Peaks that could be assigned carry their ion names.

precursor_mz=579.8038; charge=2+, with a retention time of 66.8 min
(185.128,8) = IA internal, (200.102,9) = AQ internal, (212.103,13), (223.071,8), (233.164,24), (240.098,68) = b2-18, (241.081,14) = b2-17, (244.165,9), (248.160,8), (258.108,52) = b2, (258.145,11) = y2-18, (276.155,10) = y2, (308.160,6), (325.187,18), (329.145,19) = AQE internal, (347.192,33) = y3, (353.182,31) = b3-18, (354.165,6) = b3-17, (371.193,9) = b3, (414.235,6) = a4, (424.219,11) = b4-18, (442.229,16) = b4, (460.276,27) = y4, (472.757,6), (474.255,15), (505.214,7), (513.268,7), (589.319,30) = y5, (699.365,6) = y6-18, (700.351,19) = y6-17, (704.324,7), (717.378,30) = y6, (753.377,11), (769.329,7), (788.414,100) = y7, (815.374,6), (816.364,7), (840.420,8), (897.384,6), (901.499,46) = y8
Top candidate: EQIAQEIAEK, secure
Theoretical neutral mass: 1157.5928 Da
Precursor mass error: +0.2 ppm
Matched intensity: 76%
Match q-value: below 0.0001
Source protein: Large ribosomal subunit protein uL10 (rplJ, Q8KG17)
Taxon: Chlorobaculum tepidum
Order not fixed by the main ion series: E1-Q2, E9-K10

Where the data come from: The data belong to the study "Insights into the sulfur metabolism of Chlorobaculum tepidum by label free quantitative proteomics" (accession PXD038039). Species sampled: Chlorobaculum tepidum TLS. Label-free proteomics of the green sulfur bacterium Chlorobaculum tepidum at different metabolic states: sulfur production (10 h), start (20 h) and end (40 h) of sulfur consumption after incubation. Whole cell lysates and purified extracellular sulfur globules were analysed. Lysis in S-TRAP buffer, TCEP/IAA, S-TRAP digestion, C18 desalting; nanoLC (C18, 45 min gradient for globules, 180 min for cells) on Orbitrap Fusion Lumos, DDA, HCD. Recorded for this sample: material: whole cell lysate; time: 40 hours post incubation. Enzymatic digestion was performed using trypsin. Method used for fragmentation: HCD.